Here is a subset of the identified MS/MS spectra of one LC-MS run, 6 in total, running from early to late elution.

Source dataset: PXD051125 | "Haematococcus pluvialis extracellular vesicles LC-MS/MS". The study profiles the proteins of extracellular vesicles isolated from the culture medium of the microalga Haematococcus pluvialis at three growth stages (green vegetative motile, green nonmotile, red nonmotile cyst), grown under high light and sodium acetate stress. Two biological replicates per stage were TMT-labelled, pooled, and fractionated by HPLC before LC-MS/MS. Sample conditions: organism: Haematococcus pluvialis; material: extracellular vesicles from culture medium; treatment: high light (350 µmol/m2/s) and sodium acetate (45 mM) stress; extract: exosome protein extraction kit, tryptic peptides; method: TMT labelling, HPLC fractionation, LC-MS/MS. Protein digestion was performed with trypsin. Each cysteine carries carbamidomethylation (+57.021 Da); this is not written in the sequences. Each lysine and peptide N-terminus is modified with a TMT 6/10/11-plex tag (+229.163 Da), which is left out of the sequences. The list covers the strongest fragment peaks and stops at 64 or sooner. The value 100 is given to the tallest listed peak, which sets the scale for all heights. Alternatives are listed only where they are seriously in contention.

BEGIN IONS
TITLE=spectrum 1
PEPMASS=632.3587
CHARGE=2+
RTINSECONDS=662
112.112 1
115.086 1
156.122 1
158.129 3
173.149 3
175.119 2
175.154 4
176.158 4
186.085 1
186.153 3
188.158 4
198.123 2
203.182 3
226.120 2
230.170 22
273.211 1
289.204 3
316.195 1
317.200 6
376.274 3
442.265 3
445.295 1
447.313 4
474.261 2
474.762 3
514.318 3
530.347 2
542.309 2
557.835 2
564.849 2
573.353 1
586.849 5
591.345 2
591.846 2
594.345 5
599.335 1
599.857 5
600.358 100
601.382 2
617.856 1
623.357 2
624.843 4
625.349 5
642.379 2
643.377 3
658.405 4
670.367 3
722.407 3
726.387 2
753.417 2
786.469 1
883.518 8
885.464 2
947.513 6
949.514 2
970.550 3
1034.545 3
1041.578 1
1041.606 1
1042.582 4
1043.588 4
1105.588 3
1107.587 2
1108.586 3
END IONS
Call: SPQGAM[Oxidation]AK
Confidence: 0.90
Matched intensity: 64%
Identified fragments:
230.170,intact tag
289.204,a1
317.200,b1
376.274,y1
442.265,y7-CH4SO++
447.313,y2
474.261,y7++
514.318,a3
530.347,y3-CH4SO
542.309,b3
594.345,y3
599.335,b4
600.358,parent-CH4SO++
601.382,y4-CH4SO
623.357,parent-H2O++
642.379,a5
658.405,y5-CH4SO
670.367,b5
722.407,y5
786.469,y6-CH4SO
883.518,y7-CH4SO
947.513,y7

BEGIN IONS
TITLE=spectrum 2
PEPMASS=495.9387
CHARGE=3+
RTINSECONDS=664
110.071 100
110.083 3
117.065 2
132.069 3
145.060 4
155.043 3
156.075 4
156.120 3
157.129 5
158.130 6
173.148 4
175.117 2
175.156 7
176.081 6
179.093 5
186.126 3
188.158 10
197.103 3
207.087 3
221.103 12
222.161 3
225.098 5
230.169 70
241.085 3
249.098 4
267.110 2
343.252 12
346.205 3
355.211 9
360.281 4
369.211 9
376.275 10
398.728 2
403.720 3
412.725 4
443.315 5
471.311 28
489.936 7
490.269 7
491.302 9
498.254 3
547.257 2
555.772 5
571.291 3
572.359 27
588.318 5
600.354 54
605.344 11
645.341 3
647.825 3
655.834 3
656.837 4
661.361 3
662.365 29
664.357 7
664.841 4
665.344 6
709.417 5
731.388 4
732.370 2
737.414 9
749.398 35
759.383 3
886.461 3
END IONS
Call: LQEHSGNDK
Confidence: 0.99
Matched intensity: 78%
Identified fragments:
110.071,H immonium
117.065,int SG-CO
145.060,int SG
197.103,int HS-CO
207.087,int HS-H2O
225.098,int HS
230.169,intact tag
249.098,int EH-H2O
267.110,int EH
343.252,b1
369.211,b4++
376.275,y1
403.720,b5-H2O++
412.725,b5++
443.315,a2
471.311,b2
489.936,parent-H2O+++
490.269,parent-H2O+++ 13C
491.302,y2
498.254,b7++
547.257,b8-NH3++
555.772,b8++
572.359,a3
588.318,y3-NH3
600.354,b3
605.344,y3
645.341,y4-NH3
662.365,y4
709.417,a4
731.388,y5-H2O
732.370,y5-NH3
737.414,b4
749.398,y5
886.461,y6

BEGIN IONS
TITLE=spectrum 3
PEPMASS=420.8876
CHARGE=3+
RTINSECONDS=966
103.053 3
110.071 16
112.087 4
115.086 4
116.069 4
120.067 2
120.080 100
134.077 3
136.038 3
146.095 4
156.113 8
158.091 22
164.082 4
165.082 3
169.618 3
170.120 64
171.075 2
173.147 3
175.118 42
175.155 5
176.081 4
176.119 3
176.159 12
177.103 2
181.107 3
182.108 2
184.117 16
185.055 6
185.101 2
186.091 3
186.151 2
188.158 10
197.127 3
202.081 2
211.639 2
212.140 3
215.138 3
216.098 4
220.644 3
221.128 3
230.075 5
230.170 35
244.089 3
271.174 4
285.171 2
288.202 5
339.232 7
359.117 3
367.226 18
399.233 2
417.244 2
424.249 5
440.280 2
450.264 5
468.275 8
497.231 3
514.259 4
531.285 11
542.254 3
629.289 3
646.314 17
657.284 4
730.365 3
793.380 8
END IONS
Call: HTFDNELR
Confidence: 0.99
Matched intensity: 63%
Identified fragments:
110.071,H immonium
112.087,R-NH3 immonium
120.080,F immonium
158.091,y1-NH3
175.118,y1
184.117,b1++
202.081,int DN-CO
230.075,int DN
230.170,intact tag
271.174,y2-NH3
288.202,y2
339.232,a1
359.117,int DNE
367.226,b1
399.233,y3-H2O
417.244,y3
440.280,a2
450.264,b2-H2O
468.275,b2
514.259,y4-NH3
531.285,y4
629.289,y5-NH3
646.314,y5
730.365,b4
793.380,y6

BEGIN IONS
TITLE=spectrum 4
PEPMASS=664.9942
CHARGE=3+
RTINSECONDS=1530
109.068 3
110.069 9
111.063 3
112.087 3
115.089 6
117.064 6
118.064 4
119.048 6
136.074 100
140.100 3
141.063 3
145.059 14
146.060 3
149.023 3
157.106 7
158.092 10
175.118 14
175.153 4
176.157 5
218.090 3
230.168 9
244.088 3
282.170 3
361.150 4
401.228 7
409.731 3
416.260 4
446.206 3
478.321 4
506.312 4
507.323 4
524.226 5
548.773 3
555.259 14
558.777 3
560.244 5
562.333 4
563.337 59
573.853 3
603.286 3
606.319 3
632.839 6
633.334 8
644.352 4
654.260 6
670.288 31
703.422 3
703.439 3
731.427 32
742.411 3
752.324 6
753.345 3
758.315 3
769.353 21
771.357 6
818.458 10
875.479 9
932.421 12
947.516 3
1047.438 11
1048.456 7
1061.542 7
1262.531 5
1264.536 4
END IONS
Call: LYGPASGADYVDNHER
Confidence: 0.99
Matched intensity: 72% | From protein: Starch synthase, chloroplastic/amyloplastic (HaLaN_03234, A0A699YNB8) | Protein positions: 47-62
Identified fragments:
110.069,H immonium
112.087,R-NH3 immonium
117.064,int SG-CO
136.074,Y immonium
145.059,int SG
146.060,int SG 13C
157.106,y1-H2O
158.092,y1-NH3
175.118,y1
230.168,intact tag
478.321,a2
506.312,b2
524.226,y8++
555.259,y4
563.337,b3
670.288,y5
731.427,b5
752.324,y6-NH3
769.353,y6
818.458,b6
875.479,b7
932.421,y7
1047.438,y8
1061.542,b9
1262.531,y11

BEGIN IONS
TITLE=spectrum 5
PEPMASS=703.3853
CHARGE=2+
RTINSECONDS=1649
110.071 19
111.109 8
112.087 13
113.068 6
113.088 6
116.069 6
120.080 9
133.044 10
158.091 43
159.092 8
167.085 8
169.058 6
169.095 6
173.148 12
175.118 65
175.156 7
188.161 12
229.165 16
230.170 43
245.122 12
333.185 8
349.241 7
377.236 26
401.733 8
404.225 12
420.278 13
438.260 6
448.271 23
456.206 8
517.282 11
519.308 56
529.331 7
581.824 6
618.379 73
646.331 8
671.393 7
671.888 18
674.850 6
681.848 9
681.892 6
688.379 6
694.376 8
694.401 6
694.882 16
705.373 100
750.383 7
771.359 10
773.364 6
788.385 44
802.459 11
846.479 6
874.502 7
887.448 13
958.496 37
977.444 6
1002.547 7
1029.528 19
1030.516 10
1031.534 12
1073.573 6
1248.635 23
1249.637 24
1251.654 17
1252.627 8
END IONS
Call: FAAVPSAEAASR
Confidence: 0.99
Matched intensity: 54% | From protein: RRM domain-containing protein (HaLaN_13832, A0A699ZN08) | Protein positions: 510-521
Identified fragments:
112.087,R-NH3 immonium
120.080,F immonium
158.091,y1-NH3
175.118,y1
230.170,intact tag
245.122,y2-NH3
333.185,y3
349.241,a1
377.236,b1
404.225,y4
420.278,a2
448.271,b2
456.206,int PSAEA
519.308,b3
618.379,b4
694.376,parent-H2O++
771.359,y8-NH3
788.385,y8
802.459,b6
887.448,y9
958.496,y10
1002.547,b8
1029.528,y11
1073.573,b9

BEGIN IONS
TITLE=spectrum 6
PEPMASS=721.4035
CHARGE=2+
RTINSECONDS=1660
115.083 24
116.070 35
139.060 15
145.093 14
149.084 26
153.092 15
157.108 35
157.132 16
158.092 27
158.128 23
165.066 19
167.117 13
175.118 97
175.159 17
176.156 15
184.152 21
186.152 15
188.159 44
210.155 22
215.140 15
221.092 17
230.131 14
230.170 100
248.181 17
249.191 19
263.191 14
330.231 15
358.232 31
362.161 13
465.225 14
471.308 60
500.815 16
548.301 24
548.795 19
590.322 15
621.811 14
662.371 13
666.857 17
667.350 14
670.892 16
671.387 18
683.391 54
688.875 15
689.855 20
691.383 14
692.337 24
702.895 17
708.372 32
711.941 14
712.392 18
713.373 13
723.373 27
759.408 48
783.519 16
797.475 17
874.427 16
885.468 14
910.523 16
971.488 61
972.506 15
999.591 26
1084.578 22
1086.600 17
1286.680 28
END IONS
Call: QLPDLNNATAR
Confidence: 0.99
Matched intensity: 39%
Identified fragments:
157.108,y1-H2O
158.092,y1-NH3
175.118,y1
230.170,intact tag
330.231,a1
358.232,b1
471.308,b2
683.391,b4
712.392,parent-H2O++
759.408,y7
874.427,y8
910.523,b6
971.488,y9
1084.578,y10